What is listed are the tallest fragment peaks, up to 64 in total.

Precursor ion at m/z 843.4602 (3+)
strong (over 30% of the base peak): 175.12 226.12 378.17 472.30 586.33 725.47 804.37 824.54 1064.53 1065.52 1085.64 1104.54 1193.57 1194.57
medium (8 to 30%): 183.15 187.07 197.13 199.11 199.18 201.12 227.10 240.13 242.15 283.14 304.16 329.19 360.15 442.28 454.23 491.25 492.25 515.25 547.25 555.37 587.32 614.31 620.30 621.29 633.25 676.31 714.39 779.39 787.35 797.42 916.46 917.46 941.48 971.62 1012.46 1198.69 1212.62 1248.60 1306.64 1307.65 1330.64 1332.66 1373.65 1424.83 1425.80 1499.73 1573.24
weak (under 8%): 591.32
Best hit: KVMIPQDEYPEINFVGLLIGPR
Probability correct: 0.99
Monoisotopic mass: 2527.3509 Da
Mass error: +3.1 ppm
Explained intensity: 32%
Bonds covered: 11 of 21
Species: Mus musculus
Observed mass: 2527.359 Da
Termini: one end was not made by the enzyme
Residues the ladder does not order: K1-I4, P5-E8, P10-E11, G16-L18, G20-P21
Fragment assignments: y1 = 175.12 | y3 = 329.19 | y4 = 442.28 | y7 = 725.47 | y8 = 824.54 | y10 = 1085.64 | y13 = 1424.83 | b4 = 472.30 | b8 = 941.48 | b9 = 1104.54 | b11 = 1330.64 | b13 2+ = 779.39 | internal IPQD = 454.23 | internal PQDEY = 633.25

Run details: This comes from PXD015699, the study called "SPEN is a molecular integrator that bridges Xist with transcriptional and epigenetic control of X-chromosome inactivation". This one is from Mus musculus. The protease here was trypsin. The peptide ions were fragmented by HCD; the mass spectrometer was Q Exactive HF-X.